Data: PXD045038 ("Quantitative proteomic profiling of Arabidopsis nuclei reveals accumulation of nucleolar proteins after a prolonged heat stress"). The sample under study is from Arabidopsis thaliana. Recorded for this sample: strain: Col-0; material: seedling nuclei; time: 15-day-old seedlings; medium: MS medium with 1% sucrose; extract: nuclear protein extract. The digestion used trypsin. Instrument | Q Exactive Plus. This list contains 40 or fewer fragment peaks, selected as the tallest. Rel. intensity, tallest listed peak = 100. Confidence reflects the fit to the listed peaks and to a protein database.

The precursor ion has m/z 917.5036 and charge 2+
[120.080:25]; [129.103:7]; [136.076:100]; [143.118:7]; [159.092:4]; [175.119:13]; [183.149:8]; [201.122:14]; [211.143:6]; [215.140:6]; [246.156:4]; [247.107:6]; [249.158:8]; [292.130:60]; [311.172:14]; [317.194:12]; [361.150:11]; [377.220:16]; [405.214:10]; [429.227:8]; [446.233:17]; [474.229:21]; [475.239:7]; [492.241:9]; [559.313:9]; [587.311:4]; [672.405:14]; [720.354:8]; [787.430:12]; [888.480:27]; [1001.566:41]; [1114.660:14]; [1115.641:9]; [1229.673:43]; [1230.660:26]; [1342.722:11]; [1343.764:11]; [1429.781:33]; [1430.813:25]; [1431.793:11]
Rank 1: AGYISIDIITDLLEAAR, 0.99
Formula: C82H136N20O27
Theoretical neutral mass: 1832.9884 Da
Mass error: +2.3 ppm
Cleavages seen: 14 of 16
Order not fixed by the main ion series: A1-Y3
Labelled peaks: {"y1": 175.119, "y2": 246.156, "y3": 317.194, "y4": 446.233, "y5": 559.313, "y6": 672.405, "y7": 787.430, "y8": 888.480, "y9": 1001.566, "y10": 1114.660, "y11": 1229.673, "y13": 1429.781, "b3": 292.130, "b4": 405.214, "b5": 492.241, "b7": 720.354, "b5-18": 474.229, "b6-18": 587.311, "a4": 377.220, "int IS": 201.122, "int IT": 215.140, "immonium Y": 136.076}